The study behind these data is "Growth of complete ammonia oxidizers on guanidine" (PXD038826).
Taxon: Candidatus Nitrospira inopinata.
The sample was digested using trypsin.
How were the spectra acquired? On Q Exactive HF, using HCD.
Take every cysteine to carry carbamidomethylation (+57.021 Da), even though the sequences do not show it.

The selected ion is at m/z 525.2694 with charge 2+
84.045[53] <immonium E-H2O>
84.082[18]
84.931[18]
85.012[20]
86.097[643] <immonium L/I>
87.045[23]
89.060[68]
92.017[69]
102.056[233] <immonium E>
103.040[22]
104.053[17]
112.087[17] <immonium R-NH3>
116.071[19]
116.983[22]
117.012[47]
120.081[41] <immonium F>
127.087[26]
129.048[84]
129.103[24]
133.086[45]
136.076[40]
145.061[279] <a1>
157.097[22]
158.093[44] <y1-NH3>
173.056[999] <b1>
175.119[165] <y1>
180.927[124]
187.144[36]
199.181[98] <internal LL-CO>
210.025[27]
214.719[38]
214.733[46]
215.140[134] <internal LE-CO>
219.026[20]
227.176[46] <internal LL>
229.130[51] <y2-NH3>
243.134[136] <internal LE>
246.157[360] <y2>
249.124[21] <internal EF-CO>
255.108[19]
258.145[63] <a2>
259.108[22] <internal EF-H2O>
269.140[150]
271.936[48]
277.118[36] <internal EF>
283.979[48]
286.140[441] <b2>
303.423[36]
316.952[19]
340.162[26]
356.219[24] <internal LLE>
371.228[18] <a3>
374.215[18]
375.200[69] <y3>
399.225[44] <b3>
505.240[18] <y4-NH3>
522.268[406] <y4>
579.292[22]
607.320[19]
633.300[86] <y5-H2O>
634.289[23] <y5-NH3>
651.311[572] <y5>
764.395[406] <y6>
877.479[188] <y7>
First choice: (carb)-ELLEFEAR, very likely, 90%
Molecular formula: C46H72N12O16
Calculated mass: 1048.5189 Da
Precursor mass error: +5.1 ppm
Bond coverage: 7 of 7
Organism: Candidatus Nitrospira
Measured neutral mass: 1048.524 Da
Order not fixed by the main ion series: none